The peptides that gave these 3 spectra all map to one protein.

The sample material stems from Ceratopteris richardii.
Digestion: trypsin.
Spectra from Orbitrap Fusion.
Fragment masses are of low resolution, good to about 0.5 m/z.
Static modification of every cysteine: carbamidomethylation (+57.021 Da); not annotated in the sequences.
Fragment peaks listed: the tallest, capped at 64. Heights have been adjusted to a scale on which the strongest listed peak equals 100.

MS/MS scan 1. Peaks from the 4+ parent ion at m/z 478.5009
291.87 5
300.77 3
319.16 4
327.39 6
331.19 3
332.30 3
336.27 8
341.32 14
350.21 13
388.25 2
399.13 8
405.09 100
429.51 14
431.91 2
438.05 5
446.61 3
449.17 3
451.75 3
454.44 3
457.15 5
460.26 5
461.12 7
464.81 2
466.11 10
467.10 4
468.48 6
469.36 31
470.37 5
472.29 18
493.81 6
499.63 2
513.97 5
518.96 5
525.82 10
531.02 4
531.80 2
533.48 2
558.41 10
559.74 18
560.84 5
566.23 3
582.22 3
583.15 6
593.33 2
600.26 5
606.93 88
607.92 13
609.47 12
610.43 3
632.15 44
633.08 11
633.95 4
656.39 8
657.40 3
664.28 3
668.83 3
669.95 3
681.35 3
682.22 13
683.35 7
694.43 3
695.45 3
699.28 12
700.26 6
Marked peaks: y3 +ATK (319.16), y8^2+ (429.51), y10^2+ +EE (558.41), y11^2+ +P (606.93), y11^3+ (405.09), y12^2+ +V (656.39), b5 (600.26), b6 +V (699.28), b6^2+ (350.21), b6 13C (700.26)
ID: QDKIDVPEEGRLPDATK (0.99)

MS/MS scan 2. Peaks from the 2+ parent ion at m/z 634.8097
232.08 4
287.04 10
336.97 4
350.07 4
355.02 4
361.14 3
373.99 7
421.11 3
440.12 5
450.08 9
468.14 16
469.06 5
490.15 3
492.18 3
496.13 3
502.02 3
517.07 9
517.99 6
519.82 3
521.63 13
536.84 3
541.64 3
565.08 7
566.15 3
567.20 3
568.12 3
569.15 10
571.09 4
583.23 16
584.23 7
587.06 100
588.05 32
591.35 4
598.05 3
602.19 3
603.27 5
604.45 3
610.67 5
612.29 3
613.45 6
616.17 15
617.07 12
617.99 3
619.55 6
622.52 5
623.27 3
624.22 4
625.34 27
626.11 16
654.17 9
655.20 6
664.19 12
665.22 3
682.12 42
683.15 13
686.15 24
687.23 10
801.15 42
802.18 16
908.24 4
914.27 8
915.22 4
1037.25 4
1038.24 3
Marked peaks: y2 +GR (232.08), y3 +E (361.14), y4 +E (490.15), y5 +P (587.06), y6 +V (686.15), y7 +D (801.15), y8 +I (914.27), y9^2+ +K (521.63), b3 +[Gln->pyro-Glu]-QDK (355.02), b4 +I (468.14), b5 +D (583.23), b6 +V (682.12), b8 +PE (908.24), b9 +E (1037.25), y5-H2O (569.15), b3-H2O (336.97), b4-H2O (450.08), b5-H2O (565.08), b6-H2O (664.19), a4 (440.12), a6 (654.17), b4 13C (469.06), b5 13C (584.23), y5 13C (588.05), b6 13C (683.15), y6 13C (687.23), y7 13C (802.18), y8 13C (915.22), b9 13C (1038.24)
ID: [Gln->pyro-Glu]-QDKIDVPEEGR (0.99)

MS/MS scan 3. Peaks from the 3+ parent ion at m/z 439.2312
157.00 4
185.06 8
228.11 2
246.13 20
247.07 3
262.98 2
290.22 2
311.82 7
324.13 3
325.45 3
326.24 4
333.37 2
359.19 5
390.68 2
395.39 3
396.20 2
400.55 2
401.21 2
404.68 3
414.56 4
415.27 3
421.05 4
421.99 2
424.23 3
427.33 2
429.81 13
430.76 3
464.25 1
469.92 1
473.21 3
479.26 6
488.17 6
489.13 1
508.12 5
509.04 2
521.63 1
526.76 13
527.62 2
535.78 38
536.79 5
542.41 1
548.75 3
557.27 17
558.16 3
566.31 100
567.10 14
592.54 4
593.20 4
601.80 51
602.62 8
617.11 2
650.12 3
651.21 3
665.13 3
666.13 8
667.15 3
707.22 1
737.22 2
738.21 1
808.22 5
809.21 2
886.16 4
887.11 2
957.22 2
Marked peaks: y2 +VK (246.13), y6 (666.13), y7 +A (737.22), y9^2+ +HA (473.21), y10^2+ +W (566.31), y11^2+ +A (601.80), b2 +LA (185.06), b6 (650.12), b10^2+ (535.78), y10-H2O^2+ (557.27), b10-H2O^2+ (526.76), a2 (157.00), y6 13C (667.15), y7 13C (738.21)
ID: LAWHAAGTFDVK (0.99)

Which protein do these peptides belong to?
L-ascorbate peroxidase (KP509_19G017000, A0A8T2SJ31).

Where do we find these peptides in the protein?
LAWHAAGTFDVK (39-50), QDKIDVPEEGR (120-130), QDKIDVPEEGRLPDATK (120-136).

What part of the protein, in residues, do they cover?
They account for 29 of the protein's 249 residues (12%).